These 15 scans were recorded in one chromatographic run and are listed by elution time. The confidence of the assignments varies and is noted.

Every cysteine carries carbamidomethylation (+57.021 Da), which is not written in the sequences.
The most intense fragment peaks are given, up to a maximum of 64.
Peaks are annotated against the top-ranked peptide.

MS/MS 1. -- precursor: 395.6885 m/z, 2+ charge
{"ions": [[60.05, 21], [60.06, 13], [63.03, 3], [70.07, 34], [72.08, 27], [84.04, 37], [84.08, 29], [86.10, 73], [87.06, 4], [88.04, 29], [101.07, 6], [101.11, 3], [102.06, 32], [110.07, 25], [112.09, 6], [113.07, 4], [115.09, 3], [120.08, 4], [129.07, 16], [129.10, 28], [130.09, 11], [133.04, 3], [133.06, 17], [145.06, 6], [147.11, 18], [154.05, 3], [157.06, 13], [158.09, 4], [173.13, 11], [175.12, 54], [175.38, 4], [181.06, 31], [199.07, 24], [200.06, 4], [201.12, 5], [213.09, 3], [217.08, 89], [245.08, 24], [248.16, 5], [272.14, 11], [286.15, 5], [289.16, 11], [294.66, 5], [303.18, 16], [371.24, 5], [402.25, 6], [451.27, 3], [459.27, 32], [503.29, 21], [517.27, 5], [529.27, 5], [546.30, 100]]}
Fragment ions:
- y(1) +R, 175.12
- y(2) +N, 289.16
- y(3) +L, 402.25
- y(4) +G, 459.27
- y(5) +S, 546.30
- b(2) +DE, 245.08
- y(1)-NH3, 158.09
- y(2)-NH3, 272.14
- y(5)-NH3, 529.27
- a(1), 88.04
- a(2), 217.08
- internal-SG, 145.06
- S immonium, 60.05
- E-H2O immonium, 84.04
- L/I immonium, 86.10
- N immonium, 87.06
- E immonium, 102.06
- R-NH3 immonium, 112.09
Putative peptide: DESGLNR
P(correct): 85%
Lower-ranked matches: anything else 15%
Bond coverage: 5 of 6

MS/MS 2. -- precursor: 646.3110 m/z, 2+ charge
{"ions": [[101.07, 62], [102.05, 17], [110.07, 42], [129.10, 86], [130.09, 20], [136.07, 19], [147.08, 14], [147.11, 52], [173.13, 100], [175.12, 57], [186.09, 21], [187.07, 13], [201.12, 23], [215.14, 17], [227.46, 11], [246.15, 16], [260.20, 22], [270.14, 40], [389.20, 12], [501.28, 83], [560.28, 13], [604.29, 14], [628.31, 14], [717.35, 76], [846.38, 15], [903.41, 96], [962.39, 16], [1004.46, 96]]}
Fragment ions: -
Putative peptide: no peptide assigned

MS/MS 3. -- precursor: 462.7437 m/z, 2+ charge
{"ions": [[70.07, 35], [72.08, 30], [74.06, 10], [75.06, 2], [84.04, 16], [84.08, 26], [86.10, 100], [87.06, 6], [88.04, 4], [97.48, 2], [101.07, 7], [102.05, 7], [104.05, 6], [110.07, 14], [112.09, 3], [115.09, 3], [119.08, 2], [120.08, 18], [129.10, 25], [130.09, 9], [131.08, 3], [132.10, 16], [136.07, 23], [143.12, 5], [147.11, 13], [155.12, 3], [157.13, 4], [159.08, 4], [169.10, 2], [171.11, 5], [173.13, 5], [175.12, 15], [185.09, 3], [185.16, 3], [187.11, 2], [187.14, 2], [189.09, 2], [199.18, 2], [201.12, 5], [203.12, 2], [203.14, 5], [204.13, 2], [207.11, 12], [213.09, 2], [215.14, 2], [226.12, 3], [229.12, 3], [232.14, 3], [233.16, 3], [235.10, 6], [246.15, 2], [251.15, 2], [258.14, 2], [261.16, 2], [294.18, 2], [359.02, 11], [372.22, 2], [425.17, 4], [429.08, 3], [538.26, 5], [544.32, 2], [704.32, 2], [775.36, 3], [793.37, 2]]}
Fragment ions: -
Putative peptide: no peptide assigned

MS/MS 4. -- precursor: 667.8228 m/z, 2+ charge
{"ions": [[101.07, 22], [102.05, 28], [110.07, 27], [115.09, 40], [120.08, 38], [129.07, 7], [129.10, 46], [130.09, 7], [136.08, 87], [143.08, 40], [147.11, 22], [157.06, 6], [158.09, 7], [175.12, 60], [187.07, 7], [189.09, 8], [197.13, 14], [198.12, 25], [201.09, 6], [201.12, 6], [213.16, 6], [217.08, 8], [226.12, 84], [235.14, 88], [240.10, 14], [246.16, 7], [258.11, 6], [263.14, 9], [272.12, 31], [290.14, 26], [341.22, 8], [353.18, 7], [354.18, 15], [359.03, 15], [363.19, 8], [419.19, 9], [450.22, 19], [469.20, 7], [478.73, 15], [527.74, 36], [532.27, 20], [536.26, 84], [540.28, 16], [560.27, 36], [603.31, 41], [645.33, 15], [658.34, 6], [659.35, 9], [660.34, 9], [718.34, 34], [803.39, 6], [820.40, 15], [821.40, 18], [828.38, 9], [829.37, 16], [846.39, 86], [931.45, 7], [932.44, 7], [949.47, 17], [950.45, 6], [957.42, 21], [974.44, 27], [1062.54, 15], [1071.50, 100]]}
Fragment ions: -
Putative peptide: no reliable match

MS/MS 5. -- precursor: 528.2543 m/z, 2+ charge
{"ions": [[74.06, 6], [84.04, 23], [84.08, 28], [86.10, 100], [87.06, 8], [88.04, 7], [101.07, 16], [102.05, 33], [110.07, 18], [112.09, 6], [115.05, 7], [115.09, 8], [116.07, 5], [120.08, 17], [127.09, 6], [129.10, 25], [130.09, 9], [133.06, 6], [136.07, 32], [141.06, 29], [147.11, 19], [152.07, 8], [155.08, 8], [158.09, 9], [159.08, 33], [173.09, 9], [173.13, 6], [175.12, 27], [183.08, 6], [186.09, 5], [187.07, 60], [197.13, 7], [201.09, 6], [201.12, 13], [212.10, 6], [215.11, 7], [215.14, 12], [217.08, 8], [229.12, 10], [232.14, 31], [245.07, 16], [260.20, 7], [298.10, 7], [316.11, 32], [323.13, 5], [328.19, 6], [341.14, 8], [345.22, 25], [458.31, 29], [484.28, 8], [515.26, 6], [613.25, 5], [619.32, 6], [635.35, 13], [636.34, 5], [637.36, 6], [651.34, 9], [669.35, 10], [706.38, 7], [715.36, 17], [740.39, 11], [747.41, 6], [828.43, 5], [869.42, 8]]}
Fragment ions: -
Putative peptide: unidentified

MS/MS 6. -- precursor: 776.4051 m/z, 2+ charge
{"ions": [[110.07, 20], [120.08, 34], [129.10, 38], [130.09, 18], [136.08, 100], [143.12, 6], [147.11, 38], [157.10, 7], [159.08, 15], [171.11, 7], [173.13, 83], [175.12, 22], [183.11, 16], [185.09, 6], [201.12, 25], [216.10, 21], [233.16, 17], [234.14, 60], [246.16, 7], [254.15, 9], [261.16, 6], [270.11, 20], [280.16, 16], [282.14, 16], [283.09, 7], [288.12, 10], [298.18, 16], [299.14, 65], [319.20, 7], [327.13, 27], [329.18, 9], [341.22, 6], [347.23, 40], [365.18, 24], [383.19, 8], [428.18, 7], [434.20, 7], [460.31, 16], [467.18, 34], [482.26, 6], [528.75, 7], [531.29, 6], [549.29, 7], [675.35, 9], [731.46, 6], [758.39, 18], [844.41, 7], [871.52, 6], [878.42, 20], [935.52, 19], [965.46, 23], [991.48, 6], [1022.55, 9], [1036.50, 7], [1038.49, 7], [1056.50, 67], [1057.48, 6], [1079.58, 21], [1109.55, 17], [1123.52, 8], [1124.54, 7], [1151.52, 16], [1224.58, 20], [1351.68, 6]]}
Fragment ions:
- y(1) +R, 175.12
- y(13), 1351.68
- b(2) +SL, 201.12
- b(3) +P, 298.18
- b(9), 878.42
- b(10) +S, 965.46
- b(11) +A, 1036.50
- b(2)-H2O, 183.11
- b(3)-H2O, 280.16
- a(2), 173.13
Putative peptide: SLPSDPPPSSAVELR
P(correct): 35%
Lower-ranked matches: anything else 65%

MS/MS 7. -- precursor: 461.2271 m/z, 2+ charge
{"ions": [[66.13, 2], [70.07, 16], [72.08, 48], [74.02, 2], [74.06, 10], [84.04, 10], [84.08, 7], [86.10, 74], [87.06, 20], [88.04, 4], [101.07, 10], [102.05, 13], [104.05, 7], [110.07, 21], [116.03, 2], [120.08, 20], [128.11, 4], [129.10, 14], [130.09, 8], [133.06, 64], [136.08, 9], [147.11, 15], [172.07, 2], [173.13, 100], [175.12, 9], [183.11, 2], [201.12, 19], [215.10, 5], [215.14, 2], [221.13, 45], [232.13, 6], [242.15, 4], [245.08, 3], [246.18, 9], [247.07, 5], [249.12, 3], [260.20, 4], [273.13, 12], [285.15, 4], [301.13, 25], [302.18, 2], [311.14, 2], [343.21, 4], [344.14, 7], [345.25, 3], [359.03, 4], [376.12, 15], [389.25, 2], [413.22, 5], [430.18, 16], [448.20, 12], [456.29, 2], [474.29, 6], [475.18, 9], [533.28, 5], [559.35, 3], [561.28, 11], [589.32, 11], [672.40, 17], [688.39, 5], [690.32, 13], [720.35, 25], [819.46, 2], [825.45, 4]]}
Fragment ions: -
Putative peptide: unidentified

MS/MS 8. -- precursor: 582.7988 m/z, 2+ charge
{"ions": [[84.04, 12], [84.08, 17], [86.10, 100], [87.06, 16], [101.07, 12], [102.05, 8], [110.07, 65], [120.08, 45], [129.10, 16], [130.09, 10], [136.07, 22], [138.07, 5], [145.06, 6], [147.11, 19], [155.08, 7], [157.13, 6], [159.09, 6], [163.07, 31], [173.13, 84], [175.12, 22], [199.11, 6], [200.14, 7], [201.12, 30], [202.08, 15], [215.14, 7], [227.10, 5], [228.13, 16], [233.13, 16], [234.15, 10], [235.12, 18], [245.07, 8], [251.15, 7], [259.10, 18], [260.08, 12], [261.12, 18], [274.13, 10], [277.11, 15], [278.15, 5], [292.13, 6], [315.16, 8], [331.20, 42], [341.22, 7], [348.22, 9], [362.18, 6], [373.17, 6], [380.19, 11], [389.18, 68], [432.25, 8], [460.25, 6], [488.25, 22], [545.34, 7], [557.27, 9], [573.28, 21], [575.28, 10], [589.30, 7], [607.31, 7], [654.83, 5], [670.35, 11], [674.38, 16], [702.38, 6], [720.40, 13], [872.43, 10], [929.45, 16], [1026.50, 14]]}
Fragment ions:
- y(1) +R, 175.12
- y(4) +GVT, 432.25
- y(5) +L, 545.34
- y(6) +E, 674.38
- b(2) +ED, 245.07
- a(1), 102.05
- E-H2O immonium, 84.04
- L/I immonium, 86.10
- F immonium, 120.08
Putative peptide: EDFVELGVTR
P(correct): 75%
Lower-ranked matches: anything else 25%

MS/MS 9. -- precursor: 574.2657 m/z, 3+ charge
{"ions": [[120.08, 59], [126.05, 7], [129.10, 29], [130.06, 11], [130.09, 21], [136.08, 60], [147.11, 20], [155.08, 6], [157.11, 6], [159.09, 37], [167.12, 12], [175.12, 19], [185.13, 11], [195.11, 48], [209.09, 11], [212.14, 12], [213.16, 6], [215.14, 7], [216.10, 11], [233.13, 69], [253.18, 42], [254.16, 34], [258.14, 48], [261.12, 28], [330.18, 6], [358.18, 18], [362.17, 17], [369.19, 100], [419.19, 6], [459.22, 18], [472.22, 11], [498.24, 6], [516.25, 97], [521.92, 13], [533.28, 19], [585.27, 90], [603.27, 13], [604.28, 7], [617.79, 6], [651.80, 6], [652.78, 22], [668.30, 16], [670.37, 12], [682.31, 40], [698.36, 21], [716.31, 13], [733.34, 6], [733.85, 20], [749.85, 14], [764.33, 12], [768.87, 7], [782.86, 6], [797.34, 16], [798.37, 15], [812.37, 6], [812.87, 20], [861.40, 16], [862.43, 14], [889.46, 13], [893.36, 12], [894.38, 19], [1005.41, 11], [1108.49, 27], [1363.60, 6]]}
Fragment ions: -
Putative peptide: none found

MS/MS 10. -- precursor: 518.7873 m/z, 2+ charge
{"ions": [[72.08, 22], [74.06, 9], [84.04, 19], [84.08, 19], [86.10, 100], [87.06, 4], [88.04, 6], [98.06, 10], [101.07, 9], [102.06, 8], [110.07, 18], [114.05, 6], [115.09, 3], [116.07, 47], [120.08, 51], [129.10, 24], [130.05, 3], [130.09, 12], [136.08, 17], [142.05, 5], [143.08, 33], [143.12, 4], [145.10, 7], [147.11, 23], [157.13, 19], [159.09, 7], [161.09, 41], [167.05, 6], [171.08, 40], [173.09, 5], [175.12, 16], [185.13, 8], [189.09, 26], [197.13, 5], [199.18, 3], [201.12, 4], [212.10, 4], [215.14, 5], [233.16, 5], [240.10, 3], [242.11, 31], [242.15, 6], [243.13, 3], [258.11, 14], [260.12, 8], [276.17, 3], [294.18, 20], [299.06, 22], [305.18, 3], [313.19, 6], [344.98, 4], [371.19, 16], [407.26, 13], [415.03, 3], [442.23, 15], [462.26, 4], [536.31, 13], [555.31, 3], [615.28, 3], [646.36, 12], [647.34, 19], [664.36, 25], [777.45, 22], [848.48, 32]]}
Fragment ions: -
Putative peptide: unassigned

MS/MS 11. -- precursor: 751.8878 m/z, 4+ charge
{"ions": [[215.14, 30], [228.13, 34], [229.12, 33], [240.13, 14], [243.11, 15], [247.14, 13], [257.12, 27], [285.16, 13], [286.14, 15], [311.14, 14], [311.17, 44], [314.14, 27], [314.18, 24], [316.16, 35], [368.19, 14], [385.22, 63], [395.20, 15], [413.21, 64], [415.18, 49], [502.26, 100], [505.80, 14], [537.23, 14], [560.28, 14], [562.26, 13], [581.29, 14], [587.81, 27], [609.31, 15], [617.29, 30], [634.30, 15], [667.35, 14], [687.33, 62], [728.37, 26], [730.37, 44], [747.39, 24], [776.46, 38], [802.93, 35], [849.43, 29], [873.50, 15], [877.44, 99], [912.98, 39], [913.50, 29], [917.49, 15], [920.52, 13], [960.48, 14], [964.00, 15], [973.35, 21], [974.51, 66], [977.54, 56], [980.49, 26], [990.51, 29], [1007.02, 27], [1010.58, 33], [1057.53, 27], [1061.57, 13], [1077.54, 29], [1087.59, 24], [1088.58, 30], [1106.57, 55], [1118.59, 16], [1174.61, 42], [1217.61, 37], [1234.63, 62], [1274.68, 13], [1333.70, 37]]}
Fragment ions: -
Putative peptide: no reliable match

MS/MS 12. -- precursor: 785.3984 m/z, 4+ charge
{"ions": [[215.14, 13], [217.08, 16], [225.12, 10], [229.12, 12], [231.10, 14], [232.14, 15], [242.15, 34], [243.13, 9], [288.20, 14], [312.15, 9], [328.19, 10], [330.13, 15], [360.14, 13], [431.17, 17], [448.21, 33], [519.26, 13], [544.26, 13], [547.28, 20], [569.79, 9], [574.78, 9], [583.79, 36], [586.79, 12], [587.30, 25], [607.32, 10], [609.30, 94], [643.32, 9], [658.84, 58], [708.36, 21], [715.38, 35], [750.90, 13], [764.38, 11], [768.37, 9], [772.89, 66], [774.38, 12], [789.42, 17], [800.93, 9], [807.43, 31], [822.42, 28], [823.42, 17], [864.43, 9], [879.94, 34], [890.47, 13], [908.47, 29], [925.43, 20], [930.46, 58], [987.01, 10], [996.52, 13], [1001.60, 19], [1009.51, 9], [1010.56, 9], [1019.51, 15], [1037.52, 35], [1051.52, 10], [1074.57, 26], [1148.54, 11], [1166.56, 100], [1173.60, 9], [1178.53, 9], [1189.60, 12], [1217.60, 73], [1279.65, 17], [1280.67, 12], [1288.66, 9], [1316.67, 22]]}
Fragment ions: -
Putative peptide: unknown

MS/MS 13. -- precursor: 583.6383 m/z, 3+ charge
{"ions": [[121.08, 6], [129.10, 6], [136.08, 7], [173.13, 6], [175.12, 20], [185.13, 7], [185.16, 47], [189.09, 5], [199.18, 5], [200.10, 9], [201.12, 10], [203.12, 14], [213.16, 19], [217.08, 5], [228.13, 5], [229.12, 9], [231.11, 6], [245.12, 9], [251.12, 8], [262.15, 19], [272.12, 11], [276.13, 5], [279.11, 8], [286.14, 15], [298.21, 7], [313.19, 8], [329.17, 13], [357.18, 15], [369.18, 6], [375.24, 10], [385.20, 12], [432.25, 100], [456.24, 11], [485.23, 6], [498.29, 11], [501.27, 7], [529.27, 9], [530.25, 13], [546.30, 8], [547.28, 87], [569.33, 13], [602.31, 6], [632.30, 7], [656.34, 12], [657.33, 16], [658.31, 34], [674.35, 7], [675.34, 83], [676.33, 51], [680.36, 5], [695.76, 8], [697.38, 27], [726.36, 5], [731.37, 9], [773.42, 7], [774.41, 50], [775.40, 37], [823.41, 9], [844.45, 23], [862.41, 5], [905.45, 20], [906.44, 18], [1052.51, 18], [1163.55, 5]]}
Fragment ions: -
Putative peptide: no reliable match

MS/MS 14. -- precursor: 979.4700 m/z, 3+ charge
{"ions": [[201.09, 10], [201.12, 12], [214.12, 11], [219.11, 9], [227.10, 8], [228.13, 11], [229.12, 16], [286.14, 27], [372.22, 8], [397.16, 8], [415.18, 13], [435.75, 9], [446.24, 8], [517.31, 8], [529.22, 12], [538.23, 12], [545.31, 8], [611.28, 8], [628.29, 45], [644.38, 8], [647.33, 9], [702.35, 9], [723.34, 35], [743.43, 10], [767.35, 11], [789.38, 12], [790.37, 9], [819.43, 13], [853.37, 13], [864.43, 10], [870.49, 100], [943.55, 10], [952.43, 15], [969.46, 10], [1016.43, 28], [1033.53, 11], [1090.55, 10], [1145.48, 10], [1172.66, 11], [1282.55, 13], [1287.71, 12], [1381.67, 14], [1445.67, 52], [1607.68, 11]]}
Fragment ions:
- y(8), 870.49
- y(8)²⁺, 435.75
- y(13), 1445.67
- y(13)²⁺, 723.34
- b(3) +[Acetyl]-TAA, 286.14
- b(4) +E, 415.18
- b(5) +N, 529.22
- b(6) +V, 628.29
- y(13)-CH4SO, 1381.67
- internal-AE, 201.09
- internal-IS, 201.12
- internal-NV, 214.12
- internal-EP, 227.10
- internal-IN, 228.13
- internal-CYTL, 538.23
Putative peptide: [Acetyl]-TAAENVCYTLINVPM[Oxidation]DSEPPSEISLK
P(correct): 60%
Lower-ranked matches: anything else 40%

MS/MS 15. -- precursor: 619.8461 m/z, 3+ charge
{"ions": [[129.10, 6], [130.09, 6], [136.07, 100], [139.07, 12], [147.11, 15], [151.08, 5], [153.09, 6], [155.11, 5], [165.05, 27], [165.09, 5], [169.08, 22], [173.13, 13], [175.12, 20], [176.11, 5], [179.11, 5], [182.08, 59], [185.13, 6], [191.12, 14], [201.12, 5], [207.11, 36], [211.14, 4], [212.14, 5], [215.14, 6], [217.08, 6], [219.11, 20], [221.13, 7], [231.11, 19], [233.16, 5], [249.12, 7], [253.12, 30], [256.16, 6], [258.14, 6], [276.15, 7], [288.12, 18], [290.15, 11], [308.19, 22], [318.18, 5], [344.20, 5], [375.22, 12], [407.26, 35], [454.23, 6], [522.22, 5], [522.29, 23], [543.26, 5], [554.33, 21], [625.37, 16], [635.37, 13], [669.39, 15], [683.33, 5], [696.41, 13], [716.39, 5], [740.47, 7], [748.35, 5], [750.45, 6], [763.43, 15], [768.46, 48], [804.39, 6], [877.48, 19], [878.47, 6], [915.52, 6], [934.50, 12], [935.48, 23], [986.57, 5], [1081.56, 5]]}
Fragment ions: -
Putative peptide: not identified
Seems to contain ions of: AYSEALAAFGNGALFVEK, charge 3, m/z 619.98; its peaks: y(1) 147.11, y(2) 276.15, y(3) 375.22, b(5) 522.22, y(4) 522.29, y(5) 635.37, y(7) 763.43, y(8) 877.48, y(9) 934.50, y(10) 1081.56

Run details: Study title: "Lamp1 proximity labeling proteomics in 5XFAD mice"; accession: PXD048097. In terms of species, the sample is from Mus musculus. Proximity-labeled proteins enriched, separated by gel; gel slices reduced (DTT), alkylated (iodoacetamide), trypsin-digested in-gel, peptides extracted with 80% ACN/0.1% TFA; LC-MS/MS on Q Exactive. Conditions of this sample: treatment: proximity labeling with Lamp1 bait. The proteins were cleaved with trypsin. Data were collected with HCD fragmentation on Q Exactive.